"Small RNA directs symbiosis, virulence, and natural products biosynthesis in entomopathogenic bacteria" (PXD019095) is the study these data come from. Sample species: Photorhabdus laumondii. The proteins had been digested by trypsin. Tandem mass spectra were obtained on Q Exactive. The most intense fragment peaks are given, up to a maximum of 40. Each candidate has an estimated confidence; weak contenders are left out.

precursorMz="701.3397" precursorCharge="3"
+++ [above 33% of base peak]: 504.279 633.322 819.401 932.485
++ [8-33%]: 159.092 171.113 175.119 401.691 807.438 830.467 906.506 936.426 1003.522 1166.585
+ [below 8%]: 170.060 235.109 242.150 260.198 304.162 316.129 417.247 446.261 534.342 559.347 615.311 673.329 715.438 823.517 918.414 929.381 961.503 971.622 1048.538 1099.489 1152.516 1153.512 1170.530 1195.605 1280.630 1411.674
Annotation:
* 159.092 = W immonium
* 171.113 = b2
* 175.119 = y1
* 235.109 = int(YA)
* 242.150 = b3
* 304.162 = y2
* 316.129 = int(WE)
* 401.691 = y6-NH3++
* 417.247 = y3
* 504.279 = y4
* 615.311 = y5-H2O
* 633.322 = y5
* 673.329 = b8-H2O
* 819.401 = y6
* 918.414 = b10-H2O
* 932.485 = y7
* 936.426 = b10
* 1003.522 = y8
* 1099.489 = b11
* 1152.516 = b12-H2O
* 1153.512 = b12-H2O 13C
* 1166.585 = y9
* 1170.530 = b12
* 1280.630 = y10
* 1411.674 = y11
Matches:
1) GIAGSGTFMNYAIWESLER [near certain, 99%]
Modifications: none | Calculated mass: 2100.9939 Da | Mass error: +1.6 ppm | Share of listed intensity explained: 81% | From protein: Antibiotic biosynthesis monooxygenase (GPY51_03270, A0A6L9JFV5) | Residues: 66-84 | Measured neutral mass: 2100.997 Da | Order taken from the database: G1-I2, G4-F8
Probably co-isolated: HIVIATDGVFSMDGVIADLK/3 at m/z 701.04, with y2 260.198, y4 446.261, b5 534.342, y5 559.347, y7 715.438, b8 807.438, y8 830.467, b9 906.506, y9 961.503, y10 1048.538, y11 1195.605